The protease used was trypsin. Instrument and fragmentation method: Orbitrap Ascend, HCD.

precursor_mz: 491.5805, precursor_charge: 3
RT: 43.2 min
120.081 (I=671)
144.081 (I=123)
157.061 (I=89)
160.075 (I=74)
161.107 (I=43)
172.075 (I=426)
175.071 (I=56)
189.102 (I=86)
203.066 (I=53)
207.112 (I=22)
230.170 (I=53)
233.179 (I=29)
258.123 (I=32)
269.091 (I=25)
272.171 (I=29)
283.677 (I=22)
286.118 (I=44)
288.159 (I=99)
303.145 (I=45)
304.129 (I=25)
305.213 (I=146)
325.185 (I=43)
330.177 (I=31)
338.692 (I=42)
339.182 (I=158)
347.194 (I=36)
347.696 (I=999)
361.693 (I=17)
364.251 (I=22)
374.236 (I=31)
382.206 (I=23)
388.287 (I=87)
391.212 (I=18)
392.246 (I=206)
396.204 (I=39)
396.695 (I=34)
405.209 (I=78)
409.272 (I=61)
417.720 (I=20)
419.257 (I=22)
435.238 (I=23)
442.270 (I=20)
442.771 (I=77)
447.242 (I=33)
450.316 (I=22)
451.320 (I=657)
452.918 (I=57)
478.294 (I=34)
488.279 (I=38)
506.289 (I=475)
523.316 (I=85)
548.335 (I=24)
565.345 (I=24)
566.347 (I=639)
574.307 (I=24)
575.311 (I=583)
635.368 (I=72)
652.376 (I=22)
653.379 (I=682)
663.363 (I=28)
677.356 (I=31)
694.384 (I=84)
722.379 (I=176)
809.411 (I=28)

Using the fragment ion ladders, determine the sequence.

At charge 3+, a precursor m/z of 491.5805 gives a neutral mass of 1471.720 Da.

y series, C-terminal end first, starting from the mass of water plus a proton (19.018):
y1 451.320: +432.302 = K(+304.21)
y2 566.347: +115.027 = D
y3 653.379: +87.032 = S
The last y ion falls 819.35 short of MH+, which corresponds to a gap, left open

Stepping through the b ions from the N-terminus, beginning from a proton (1.007):
b1 392.246: +391.239 = S with the terminal +304.21
b2 506.289: +114.043 = N

b 506.289 plus y 653.379 differs from the neutral mass plus two protons by 314.07 = a gap, left open

Combined: (tmtpro)-SN<314.07>SDK(tmtpro). These steps give only the mass of each gap.

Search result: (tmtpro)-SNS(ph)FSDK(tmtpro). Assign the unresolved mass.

314.07 = S(ph)F (calculated 314.067)
The peptide's calculated mass is 1471.721 Da.

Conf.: 99%
Ion assignments:
ion	m/z
y1	451.320
y2	566.347
y2^2+	283.677
y3	653.379
b1	392.246
b2	506.289
y2-18	548.335
y3-18	635.368
y5-98^2+	435.238
b2-18	488.279
b3-98	575.311
b4-98	722.379
b5-98	809.411
a1	364.251
a2	478.294
int(SD-28)	175.071
int(SD)	203.066
immonium F	120.081
tag ion	305.213